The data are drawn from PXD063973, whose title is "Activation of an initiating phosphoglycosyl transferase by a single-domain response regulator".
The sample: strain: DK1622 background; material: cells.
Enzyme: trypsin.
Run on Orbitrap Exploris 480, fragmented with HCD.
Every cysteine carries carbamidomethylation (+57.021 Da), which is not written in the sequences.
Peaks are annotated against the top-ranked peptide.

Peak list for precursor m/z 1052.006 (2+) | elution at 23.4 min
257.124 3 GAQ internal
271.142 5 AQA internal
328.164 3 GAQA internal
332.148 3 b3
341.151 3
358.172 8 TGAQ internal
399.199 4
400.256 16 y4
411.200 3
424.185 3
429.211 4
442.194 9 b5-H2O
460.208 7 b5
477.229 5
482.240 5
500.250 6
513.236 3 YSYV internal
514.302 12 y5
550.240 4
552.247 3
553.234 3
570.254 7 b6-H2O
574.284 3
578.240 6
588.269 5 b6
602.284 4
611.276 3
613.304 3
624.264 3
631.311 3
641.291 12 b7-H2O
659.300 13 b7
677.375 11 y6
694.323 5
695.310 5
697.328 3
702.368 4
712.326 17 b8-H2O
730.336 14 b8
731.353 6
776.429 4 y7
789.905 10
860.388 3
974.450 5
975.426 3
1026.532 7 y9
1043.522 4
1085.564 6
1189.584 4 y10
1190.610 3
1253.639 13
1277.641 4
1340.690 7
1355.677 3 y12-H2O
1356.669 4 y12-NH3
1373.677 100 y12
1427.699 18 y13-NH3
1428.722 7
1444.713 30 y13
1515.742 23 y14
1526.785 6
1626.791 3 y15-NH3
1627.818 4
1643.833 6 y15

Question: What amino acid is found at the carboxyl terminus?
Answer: It is lysine (K).

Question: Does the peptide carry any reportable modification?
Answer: No modifications to list.

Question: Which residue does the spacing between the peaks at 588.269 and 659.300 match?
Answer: That is a gap of 71.031, so it matches alanine (A) (residue mass 71.037).

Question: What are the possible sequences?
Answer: {"TETGAQAAPSYSYVYNPVGK": "99%"}

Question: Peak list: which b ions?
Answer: b3, b5, b6, b7 and b8.

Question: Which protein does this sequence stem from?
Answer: Lipoprotein (MXAN_5773, Q1D0B3), residues 59 to 78; it is shared, with other genes numbering 1.

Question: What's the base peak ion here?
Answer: Peak m/z 1373.677 -> y12: the last 12 residues (PSYSYVYNPVGK), charge 1+.

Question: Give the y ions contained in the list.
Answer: y4, y5, y6, y7, y9, y10, y12, y13, y14 and y15.